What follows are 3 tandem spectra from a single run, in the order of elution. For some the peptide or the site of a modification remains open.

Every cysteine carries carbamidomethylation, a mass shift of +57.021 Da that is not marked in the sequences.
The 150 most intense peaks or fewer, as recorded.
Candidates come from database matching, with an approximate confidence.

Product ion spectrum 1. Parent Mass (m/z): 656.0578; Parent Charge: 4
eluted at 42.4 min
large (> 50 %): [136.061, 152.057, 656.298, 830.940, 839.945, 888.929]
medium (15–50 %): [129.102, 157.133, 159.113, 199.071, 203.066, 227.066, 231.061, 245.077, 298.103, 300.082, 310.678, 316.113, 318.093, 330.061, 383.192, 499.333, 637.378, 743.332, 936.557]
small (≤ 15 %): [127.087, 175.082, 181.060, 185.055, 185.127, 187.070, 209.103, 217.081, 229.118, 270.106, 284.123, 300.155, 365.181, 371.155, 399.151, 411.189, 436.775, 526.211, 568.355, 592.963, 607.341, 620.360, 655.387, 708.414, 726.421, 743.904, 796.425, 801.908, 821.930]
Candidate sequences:
#1 EDALDDSVSSSSVHASPLASS[Phospho]PVRK, likely
Measured neutral mass: 2620.202 Da
Fragment annotation:
839.95  y17-H3PO4 2+
888.93  y17 2+
316.11  b3
300.08  internal-DDS-H2O
499.33  y4
245.08  b2
318.09  internal-DDS
227.07  b2-H2O
936.56  y9-H3PO4
298.10  b3-H2O
129.10  y1-H2O
801.91  y15 2+
796.43  y16-H3PO4 2+
726.42  y7-H3PO4
217.08  a2
568.36  y5-H3PO4
592.96  y17 3+
411.19  b4-H2O
526.21  b5-H2O
300.16  internal-DAL

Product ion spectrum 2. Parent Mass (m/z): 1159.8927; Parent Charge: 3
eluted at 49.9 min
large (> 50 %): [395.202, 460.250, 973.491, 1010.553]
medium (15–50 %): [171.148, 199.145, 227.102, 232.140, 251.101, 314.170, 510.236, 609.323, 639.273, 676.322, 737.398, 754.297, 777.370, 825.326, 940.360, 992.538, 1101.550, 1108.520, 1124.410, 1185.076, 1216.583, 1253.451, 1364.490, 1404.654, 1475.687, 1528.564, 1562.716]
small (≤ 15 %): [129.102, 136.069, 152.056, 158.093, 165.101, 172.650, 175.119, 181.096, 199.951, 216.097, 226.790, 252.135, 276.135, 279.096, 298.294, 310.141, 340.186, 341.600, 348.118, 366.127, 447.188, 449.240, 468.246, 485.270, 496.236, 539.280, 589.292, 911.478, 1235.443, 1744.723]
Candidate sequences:
#1 SSVKT[Phospho]PETVVPTAPELQASASTDQPVTSEPTSR, unlikely
#2 S[Phospho]SVKTPETVVPTAPELQASASTDQPVTSEPTSR, unlikely
#3 SS[Phospho]VKTPETVVPTAPELQASASTDQPVTSEPTSR, unlikely
#4 SSVKTPET[Phospho]VVPTAPELQASASTDQPVTSEPTSR, unlikely
The doubt is over which residue is modified.
From protein: Mediator of DNA damage checkpoint protein 1 (MDC1, Q14676) | Residues: 1481-1513 | Taxon: Homo sapiens | Measured neutral mass: 3476.656 Da
Fragment annotation, assuming the first:
973.49  y9
460.25  y4
1010.55  b10-H3PO4
777.37  y7
1404.65  y13
1562.72  y15
1101.55  y10
676.32  y6
199.15  internal-VV
1216.58  y11
171.15  internal-VV-CO
609.32  internal-PTAPEL
1475.69  y14
1108.52  b10
227.10  internal-PE
468.25  internal-PELQ
589.29  y5
175.12  y1
911.48  b9-H3PO4
340.19  internal-PEL
485.27  b5-H3PO4
539.28  internal-PELQA
496.24  internal-PTAPE
447.19  b8-NH3 2+
158.09  y1-NH3

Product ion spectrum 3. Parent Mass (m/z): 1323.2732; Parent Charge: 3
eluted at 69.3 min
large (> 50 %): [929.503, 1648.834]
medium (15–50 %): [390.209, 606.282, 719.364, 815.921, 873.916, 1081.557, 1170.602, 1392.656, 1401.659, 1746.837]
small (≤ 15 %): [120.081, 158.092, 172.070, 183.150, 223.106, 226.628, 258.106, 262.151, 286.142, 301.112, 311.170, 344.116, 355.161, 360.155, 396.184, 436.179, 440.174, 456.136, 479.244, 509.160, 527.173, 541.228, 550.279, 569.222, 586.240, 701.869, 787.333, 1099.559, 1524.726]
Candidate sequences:
#1 LGDNGEAFFVQETDNDQEVIPMHLATS[Phospho]PILSEGASR, likely
#2 LGDNGEAFFVQETDNDQEVIPMHLAT[Phospho]SPILSEGASR, unlikely
The doubt is over which residue is modified.
From protein: Phosphatidate phosphatase LPIN1 (LPIN1, Q14693) | Residues: 80-115 | Taxon: Homo sapiens | Measured neutral mass: 3966.798 Da
Fragment annotation, assuming the first:
929.50  y9
1648.83  y16-H3PO4
606.28  y6
1746.84  y16
719.36  y7
873.92  y16 2+
390.21  y4
1170.60  y12-H3PO4
787.33  b8-NH3
569.22  b6-NH3
1099.56  y11-H3PO4
586.24  b6
550.28  internal-PMHLA
120.08  imm F
479.24  internal-IPMH
301.11  internal-NGE
440.17  b5-NH3
262.15  y2
258.11  internal-QE
172.07  internal-NG
286.14  b3
158.09  y1-NH3

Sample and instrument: Sample organism: Homo sapiens. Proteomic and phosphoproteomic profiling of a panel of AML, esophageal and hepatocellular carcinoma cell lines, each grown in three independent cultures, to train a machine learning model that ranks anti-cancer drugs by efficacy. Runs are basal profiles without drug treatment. Conditions of this sample: material: cancer cell line. The enzyme used for digestion was trypsin. Acquisition was done on Q Exactive Plus.